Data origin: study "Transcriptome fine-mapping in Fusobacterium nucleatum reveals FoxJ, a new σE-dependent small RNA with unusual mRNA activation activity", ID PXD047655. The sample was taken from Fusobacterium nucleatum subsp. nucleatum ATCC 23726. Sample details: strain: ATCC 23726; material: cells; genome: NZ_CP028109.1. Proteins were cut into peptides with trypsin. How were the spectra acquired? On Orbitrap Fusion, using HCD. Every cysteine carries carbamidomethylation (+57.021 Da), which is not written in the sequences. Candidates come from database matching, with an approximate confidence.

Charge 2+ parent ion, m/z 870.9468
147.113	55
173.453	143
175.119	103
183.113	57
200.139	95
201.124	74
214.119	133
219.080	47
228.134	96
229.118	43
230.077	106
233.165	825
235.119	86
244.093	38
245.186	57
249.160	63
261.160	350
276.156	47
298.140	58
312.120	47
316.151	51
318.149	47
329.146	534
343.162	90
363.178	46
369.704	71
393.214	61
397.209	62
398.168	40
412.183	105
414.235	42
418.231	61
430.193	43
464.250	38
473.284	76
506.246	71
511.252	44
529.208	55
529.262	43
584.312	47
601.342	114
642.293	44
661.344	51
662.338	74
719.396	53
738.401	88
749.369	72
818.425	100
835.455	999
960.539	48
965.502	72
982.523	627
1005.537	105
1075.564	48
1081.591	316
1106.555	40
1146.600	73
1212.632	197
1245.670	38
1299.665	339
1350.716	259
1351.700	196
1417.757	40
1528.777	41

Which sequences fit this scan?
VNDLSMVFPHQANLR - near certain, 99%

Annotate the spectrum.
y1 = 175.119 | LS-18 internal = 183.113 | NL-28 internal = 200.139 | LS internal = 201.124 | b2 = 214.119 | SM internal = 219.080 | NL internal = 228.134 | DL internal = 229.118 | ND internal = 230.077 | PH internal = 235.119 | DLS-18 internal = 298.140 | b3-17 = 312.120 | DLS internal = 316.151 | SMV internal = 318.149 | b3 = 329.146 | NDL internal = 343.162 | PHQ internal = 363.178 | y7^2+ = 418.231 | NDLS internal = 430.193 | y4 = 473.284 | b5-18 = 511.252 | b5 = 529.262 | y5-17 = 584.312 | y5 = 601.342 | b6-18 = 642.293 | PHQANL internal = 661.344 | y6 = 738.401 | y7-17 = 818.425 | y7 = 835.455 | y8-17 = 965.502 | y8 = 982.523 | y9 = 1081.591 | y10 = 1212.632 | y11 = 1299.665

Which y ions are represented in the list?
y1, y4, y5, y6, y7, y8, y9, y10 and y11.

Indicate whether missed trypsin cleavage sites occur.
Missed cleavages: none.

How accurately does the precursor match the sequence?
The theoretical value, m/z 870.9461, yields a relative error of +0.8 ppm.

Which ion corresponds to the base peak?
The identity of the m/z 835.455 peak is y7: the last 7 residues (PHQANLR), charge 1+.